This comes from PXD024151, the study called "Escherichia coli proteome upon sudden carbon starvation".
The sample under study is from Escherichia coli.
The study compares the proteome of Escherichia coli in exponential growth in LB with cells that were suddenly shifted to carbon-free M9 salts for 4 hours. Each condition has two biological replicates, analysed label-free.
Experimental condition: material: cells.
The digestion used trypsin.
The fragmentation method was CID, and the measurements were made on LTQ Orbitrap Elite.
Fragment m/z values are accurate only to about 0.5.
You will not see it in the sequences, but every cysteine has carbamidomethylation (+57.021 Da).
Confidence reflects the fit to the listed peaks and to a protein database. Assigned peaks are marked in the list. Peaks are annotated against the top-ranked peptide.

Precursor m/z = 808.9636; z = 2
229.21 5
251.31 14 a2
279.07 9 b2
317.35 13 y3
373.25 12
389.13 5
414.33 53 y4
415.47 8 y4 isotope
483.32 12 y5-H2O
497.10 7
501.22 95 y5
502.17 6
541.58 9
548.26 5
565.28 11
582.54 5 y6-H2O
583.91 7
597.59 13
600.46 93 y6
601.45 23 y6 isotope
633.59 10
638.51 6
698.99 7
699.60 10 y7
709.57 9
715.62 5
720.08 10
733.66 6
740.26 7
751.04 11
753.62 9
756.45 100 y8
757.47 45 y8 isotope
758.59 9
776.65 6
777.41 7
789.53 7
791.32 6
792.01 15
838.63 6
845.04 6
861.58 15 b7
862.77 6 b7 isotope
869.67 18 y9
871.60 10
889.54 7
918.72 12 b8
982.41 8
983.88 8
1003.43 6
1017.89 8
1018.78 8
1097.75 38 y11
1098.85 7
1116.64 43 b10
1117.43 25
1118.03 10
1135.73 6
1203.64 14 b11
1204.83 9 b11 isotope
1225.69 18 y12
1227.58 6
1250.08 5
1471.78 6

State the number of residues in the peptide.
15 residues in total.

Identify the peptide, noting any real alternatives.
FMLQDLLGVVSPGLK 99%